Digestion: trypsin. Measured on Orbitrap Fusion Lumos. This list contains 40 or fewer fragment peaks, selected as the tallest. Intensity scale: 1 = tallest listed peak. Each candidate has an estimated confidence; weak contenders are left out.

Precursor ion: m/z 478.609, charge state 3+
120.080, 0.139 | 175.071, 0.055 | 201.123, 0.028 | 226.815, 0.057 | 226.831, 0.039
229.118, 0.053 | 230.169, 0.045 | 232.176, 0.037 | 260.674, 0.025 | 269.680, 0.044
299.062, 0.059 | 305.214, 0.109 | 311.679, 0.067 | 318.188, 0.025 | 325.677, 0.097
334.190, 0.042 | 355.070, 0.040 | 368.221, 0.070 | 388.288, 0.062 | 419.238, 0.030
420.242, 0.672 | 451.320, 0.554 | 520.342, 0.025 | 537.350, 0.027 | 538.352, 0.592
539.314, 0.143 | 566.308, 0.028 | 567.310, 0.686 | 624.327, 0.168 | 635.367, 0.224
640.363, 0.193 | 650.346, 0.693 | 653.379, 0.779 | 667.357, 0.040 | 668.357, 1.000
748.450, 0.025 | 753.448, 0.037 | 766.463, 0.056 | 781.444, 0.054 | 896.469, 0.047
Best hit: (+304.21)-DFTIDSK(+304.21) (0.99)
Theoretical neutral mass: 1432.8059 Da | Intensity explained: 87% | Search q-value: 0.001 | Precursor neutral mass: 1432.805 Da
Peak assignments:
120.080, 0.139 "imm. F" | 175.071, 0.055 "?" | 201.123, 0.028 "int. ID-CO" | 226.815, 0.057 "?" | 226.831, 0.039 "?"
229.118, 0.053 "int. ID" | 230.169, 0.045 "?" | 232.176, 0.037 "?" | 260.674, 0.025 "y2-H2O++" | 269.680, 0.044 "y2++"
299.062, 0.059 "?" | 305.214, 0.109 "cleaved tag" | 311.679, 0.067 "?" | 318.188, 0.025 "y3-H2O++" | 325.677, 0.097 "?"
334.190, 0.042 "?" | 355.070, 0.040 "?" | 368.221, 0.070 "?" | 388.288, 0.062 "?" | 419.238, 0.030 "?"
420.242, 0.672 "b1+" | 451.320, 0.554 "y1+" | 520.342, 0.025 "y2-H2O+" | 537.350, 0.027 "?" | 538.352, 0.592 "y2+"
539.314, 0.143 "a2+" | 566.308, 0.028 "?" | 567.310, 0.686 "b2+" | 624.327, 0.168 "?" | 635.367, 0.224 "y3-H2O+"
640.363, 0.193 "a3+" | 650.346, 0.693 "b3-H2O+" | 653.379, 0.779 "y3+" | 667.357, 0.040 "?" | 668.357, 1.000 "b3+"
748.450, 0.025 "y4-H2O+" | 753.448, 0.037 "a4+" | 766.463, 0.056 "y4+" | 781.444, 0.054 "b4+" | 896.469, 0.047 "b5+"